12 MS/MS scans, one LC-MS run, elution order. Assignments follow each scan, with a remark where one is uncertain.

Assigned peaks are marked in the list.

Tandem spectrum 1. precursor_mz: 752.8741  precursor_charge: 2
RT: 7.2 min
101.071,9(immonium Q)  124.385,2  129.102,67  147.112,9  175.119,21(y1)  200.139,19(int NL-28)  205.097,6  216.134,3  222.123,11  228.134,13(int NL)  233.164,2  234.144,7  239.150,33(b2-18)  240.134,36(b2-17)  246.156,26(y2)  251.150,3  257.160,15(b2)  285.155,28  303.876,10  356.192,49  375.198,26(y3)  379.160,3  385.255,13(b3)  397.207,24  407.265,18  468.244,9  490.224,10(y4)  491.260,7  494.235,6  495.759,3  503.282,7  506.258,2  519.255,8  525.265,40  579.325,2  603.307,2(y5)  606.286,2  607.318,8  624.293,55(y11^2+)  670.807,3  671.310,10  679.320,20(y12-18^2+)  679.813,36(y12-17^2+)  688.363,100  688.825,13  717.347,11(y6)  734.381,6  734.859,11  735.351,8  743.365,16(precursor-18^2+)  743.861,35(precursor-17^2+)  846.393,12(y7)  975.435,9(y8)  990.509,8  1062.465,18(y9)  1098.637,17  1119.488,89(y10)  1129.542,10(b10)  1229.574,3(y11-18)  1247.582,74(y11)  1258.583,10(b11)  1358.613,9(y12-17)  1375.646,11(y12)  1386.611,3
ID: KQKGSEENLDEAR at M+1 (0.99)
Share of listed intensity explained: 55%
Bonds covered: 12 of 12
Protein match: Alpha-adducin (ADD1, P35611)
Residues: 582-594
Taxon: Homo sapiens
Measured neutral mass: 1503.734 Da (M+1 peak)

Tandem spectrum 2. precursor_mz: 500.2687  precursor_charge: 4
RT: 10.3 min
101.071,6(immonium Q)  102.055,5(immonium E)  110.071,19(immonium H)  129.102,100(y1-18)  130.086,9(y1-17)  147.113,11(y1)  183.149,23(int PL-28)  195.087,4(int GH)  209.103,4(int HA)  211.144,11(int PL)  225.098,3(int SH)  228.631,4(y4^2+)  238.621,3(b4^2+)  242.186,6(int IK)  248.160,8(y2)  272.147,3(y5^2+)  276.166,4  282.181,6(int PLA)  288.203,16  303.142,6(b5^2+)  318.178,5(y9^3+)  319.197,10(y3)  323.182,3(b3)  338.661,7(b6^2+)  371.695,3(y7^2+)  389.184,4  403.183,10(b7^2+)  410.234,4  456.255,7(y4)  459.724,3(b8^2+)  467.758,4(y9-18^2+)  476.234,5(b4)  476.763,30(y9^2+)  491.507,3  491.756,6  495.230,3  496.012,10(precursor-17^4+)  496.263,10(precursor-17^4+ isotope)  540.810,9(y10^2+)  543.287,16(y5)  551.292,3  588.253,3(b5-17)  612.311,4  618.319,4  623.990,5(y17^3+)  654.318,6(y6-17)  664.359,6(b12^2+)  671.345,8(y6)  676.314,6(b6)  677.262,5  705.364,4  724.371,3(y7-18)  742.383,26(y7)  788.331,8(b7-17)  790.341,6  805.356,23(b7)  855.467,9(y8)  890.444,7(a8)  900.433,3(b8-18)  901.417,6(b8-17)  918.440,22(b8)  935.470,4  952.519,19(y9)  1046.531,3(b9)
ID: KGHH(ox)EAEIKPLAQSHATK (0.45) / KGHH(ox)EAELKPLAQSHATK (0.35) / KGH(ox)HEAEIKPLAQSHATK (0.05)
Measured neutral mass: 1997.046 Da

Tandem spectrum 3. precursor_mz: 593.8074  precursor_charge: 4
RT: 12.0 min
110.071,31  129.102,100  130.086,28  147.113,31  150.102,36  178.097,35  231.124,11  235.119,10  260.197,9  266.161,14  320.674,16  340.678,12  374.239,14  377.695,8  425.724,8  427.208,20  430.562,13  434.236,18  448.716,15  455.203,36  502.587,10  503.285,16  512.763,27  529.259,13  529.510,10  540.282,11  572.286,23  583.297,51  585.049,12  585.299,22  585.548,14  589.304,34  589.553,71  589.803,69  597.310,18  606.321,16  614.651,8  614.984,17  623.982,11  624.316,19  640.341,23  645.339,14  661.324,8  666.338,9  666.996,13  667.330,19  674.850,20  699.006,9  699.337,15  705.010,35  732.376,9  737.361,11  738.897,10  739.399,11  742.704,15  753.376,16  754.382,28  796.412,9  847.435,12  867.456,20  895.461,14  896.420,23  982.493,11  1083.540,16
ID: no confident match
Measured neutral mass: 2371.200 Da

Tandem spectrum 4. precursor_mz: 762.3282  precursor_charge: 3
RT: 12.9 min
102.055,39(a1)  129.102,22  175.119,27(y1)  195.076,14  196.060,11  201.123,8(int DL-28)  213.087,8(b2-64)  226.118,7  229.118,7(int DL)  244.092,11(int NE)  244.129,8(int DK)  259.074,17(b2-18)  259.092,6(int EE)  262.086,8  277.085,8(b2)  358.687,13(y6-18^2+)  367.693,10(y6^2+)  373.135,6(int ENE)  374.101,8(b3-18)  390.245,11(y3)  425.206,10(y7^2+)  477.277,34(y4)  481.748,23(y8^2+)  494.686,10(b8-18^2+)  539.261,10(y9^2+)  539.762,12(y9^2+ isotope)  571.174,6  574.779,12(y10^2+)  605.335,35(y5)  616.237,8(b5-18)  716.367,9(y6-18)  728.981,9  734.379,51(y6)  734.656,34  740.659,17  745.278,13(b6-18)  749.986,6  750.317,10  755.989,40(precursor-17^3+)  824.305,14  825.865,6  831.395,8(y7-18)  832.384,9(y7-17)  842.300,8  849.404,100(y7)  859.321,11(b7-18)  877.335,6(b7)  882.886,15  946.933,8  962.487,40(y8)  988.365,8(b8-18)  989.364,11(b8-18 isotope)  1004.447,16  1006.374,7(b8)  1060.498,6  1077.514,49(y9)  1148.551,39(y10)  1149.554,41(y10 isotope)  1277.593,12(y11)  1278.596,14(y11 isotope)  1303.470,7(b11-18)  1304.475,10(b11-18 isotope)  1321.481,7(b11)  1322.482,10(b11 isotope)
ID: EM(ox)DKNENEEADLDEQSSKR at M+2 (0.99)
Share of listed intensity explained: 80%
Bonds covered: 12 of 18
Protein match: Protein phosphatase 1 regulatory subunit 12B (PPP1R12B, O60237)
Residues: 774-792
Taxon: Homo sapiens
Measured neutral mass: 2283.963 Da (M+2 peak)

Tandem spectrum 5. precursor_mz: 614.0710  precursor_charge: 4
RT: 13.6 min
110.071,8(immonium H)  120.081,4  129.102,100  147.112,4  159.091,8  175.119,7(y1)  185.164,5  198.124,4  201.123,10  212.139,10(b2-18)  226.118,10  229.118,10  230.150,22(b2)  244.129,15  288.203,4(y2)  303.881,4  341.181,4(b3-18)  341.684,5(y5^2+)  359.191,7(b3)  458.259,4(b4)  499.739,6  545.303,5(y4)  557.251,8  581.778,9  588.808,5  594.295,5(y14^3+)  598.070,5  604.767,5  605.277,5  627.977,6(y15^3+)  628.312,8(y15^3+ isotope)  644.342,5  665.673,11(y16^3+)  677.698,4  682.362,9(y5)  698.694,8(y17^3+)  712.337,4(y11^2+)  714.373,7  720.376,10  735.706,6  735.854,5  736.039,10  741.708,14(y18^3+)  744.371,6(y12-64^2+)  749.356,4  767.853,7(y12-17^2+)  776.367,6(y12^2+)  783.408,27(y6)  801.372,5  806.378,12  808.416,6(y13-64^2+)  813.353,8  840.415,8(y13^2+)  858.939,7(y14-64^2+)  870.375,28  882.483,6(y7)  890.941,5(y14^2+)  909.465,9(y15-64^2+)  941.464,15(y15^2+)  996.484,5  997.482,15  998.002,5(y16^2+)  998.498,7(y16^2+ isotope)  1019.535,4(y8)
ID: TKEVITTKQEQM(ox)HVTHEQIR at M+1 (0.98)
Share of listed intensity explained: 43%
Bonds covered: 15 of 19
Protein match: Titin (TTN, Q8WZ42)
Residues: 495-514
Taxon: Homo sapiens
Measured neutral mass: 2452.255 Da (M+1 peak)

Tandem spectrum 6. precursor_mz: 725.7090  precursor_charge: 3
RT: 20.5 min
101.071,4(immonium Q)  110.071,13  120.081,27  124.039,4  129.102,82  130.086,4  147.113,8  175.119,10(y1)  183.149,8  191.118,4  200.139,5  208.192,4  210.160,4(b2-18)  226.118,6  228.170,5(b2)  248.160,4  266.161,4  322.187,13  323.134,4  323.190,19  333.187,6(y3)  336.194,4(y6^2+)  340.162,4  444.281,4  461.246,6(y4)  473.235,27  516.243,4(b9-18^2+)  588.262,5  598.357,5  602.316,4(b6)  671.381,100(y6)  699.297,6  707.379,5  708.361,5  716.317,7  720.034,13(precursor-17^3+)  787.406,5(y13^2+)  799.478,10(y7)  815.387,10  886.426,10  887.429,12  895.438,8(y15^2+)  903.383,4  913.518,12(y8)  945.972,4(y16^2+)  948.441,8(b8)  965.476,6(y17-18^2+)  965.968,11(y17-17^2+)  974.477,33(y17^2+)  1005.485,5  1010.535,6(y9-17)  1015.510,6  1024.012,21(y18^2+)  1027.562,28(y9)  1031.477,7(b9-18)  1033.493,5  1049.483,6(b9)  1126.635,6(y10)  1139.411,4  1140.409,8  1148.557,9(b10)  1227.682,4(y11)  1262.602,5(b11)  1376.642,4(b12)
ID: KVGTSEW(diox)QTVNNKPIQGTR (0.85)
Mass error: -1.3 ppm
Share of listed intensity explained: 51%
Bonds covered: 14 of 18
Protein match: Myomesin-3 (MYOM3, Q5VTT5)
Residues: 639-657
Taxon: Homo sapiens
Measured neutral mass: 2174.105 Da

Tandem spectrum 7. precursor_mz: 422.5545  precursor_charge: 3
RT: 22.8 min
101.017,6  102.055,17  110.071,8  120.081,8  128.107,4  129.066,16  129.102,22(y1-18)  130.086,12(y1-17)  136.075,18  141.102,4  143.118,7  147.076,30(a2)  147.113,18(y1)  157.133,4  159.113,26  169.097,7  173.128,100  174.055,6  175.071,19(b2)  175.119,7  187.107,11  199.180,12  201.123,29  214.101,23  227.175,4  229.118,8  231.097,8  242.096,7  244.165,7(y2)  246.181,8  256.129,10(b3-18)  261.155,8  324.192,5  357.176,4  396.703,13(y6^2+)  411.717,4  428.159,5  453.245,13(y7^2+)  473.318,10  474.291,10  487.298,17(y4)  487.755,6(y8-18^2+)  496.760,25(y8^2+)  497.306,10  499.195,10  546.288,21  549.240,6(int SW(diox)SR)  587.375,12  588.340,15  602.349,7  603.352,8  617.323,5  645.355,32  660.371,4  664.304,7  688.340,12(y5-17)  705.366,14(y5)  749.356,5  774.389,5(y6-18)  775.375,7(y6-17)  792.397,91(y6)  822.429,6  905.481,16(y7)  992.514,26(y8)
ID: SSVSLSW(diox)SRPK (0.90)
Mass error: +0.4 ppm
Share of listed intensity explained: 41%
Bonds covered: 8 of 10
Protein match: Titin (TTN, Q8WZ42)
Residues: 31271-31281
Taxon: Homo sapiens
Measured neutral mass: 1264.642 Da

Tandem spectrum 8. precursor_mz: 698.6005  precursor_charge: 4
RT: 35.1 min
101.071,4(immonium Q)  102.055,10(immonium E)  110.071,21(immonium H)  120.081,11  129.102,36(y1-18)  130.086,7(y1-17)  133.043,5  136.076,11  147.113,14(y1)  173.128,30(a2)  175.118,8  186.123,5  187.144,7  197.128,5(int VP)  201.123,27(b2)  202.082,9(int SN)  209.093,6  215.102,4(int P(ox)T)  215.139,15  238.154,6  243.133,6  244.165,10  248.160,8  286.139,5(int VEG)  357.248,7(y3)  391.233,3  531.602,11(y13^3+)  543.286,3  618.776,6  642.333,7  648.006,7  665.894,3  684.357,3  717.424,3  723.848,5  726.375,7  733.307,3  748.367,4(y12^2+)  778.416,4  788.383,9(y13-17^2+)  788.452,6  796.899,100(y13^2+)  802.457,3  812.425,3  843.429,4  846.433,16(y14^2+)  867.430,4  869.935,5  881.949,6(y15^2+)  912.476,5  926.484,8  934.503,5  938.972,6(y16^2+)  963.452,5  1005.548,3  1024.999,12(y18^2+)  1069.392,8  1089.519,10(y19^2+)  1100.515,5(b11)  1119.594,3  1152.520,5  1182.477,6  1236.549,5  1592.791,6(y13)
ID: SLLSNVEGDNAVPM(ox)QHNNRP(ox)TQPLK (0.15) / SLLSNVEGDNAVPM(ox)QH(ox)NNRPTQPLK (0.15)
Same sequence; the site is what is uncertain.
Measured neutral mass: 2790.373 Da

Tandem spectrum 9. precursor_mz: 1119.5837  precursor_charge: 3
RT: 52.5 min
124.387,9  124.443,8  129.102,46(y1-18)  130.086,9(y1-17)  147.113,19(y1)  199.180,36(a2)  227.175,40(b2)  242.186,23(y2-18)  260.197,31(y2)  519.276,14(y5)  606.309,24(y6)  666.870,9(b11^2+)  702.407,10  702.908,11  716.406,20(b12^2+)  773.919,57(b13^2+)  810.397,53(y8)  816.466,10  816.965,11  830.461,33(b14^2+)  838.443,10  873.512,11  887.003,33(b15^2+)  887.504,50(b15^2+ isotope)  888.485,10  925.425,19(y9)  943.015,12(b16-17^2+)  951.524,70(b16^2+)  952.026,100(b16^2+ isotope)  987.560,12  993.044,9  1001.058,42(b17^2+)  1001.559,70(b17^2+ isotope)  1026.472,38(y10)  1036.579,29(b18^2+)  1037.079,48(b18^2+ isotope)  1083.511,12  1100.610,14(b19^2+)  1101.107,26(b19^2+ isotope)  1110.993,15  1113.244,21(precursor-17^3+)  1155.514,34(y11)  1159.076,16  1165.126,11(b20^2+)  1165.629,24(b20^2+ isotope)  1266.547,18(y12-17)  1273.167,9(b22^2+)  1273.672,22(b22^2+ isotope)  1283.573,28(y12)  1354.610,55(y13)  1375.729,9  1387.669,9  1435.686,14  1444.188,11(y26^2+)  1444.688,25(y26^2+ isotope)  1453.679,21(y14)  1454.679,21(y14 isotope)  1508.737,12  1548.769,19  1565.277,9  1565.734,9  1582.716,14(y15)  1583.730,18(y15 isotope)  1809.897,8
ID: LILKNENVDRHVDLLEVAQETDGFSGSDLK at M+2 (0.99)
Share of listed intensity explained: 84%
Bonds covered: 18 of 29
Protein match: Outer mitochondrial transmembrane helix translocase (ATAD1, Q8NBU5)
Residues: 271-300
Taxon: Homo sapiens
Measured neutral mass: 3355.729 Da (M+2 peak)

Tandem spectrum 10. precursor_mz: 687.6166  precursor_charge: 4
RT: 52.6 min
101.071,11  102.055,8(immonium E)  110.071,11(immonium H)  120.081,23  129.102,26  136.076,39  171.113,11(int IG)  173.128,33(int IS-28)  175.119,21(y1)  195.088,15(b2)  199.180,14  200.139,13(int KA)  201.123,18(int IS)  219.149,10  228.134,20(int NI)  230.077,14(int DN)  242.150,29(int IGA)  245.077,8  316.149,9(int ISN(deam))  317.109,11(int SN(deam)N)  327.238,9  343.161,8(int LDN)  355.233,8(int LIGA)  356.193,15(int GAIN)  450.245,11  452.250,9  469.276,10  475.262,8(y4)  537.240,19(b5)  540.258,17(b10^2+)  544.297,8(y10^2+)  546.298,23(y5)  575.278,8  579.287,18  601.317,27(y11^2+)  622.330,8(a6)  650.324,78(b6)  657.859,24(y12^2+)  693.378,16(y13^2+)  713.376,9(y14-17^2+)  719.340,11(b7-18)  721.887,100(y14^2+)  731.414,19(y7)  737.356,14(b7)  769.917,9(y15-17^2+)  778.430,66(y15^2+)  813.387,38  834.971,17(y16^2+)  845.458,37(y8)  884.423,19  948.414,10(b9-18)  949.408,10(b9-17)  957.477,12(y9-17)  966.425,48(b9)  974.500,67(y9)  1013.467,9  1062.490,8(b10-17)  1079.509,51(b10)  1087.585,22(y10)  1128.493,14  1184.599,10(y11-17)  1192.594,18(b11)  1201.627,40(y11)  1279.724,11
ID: GHLDNISN(deam)NLLIGAINIENGKANSVR (0.55) / GHLDNISNN(deam)LLIGAINIENGKANSVR (0.45)
Same sequence; the site is what is uncertain.
Protein match: Aconitate hydratase, mitochondrial (ACO2, Q99798)
Residues: 608-633
Taxon: Homo sapiens
Measured neutral mass: 2746.437 Da

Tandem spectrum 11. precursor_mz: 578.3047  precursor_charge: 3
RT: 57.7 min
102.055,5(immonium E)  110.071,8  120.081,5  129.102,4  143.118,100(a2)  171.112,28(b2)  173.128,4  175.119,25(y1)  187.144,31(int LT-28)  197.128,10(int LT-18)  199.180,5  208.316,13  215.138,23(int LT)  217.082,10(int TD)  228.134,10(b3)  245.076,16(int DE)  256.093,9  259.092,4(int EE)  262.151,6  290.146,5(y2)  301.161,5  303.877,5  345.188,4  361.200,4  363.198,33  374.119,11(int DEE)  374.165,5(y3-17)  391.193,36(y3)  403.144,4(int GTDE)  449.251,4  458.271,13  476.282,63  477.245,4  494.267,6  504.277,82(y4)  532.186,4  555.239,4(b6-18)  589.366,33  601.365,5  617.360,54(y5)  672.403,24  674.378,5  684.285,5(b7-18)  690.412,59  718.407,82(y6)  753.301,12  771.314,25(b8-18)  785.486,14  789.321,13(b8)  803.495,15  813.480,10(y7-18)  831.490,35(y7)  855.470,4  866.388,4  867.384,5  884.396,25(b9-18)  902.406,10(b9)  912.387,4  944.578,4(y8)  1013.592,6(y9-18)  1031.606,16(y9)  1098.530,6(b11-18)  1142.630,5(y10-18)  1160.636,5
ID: GLGTDEESILTLLTS(fo)R (0.50) / GLGTDEESILTLLT(fo)SR (0.30)
Same sequence; the site is what is uncertain.
Protein match: Annexin A5 (ANXA5, P08758)
Residues: 30-45
Taxon: Homo sapiens
Measured neutral mass: 1731.892 Da

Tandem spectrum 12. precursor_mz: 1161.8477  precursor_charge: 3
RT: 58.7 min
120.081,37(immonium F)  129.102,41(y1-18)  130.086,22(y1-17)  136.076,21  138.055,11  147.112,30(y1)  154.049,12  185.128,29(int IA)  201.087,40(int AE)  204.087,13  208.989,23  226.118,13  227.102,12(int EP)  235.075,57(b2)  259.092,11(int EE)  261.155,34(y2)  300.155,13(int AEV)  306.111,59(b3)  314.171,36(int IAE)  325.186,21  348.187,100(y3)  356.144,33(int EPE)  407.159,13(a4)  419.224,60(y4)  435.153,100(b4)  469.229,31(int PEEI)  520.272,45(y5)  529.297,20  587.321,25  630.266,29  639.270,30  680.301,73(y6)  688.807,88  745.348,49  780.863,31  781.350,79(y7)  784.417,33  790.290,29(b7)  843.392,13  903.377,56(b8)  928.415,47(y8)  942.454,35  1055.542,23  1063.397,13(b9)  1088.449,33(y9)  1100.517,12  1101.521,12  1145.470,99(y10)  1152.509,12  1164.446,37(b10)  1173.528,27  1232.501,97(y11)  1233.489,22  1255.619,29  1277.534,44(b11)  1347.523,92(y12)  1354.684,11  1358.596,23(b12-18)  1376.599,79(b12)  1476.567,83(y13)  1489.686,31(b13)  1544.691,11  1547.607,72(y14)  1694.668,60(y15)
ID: SM(ox)AEPEEIC(cam)TLVIAEVFAEDSGC(cam)FTC(cam)TASNK at M+1 (0.99)
Share of listed intensity explained: 75%
Bonds covered: 25 of 30
Protein match: Myopalladin (MYPN, Q86TC9)
Residues: 490-520
Taxon: Homo sapiens
Measured neutral mass: 3482.521 Da (M+1 peak)

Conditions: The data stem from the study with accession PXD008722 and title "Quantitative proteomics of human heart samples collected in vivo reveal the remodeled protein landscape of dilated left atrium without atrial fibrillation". The sample analysed here came from Homo sapiens. Experimental condition: material: right atrium biopsy; clinical group: mitral valve regurgitation; fraction: 3. Protein digestion was performed with trypsin. MS instrument: Q Exactive | fragmentation: HCD.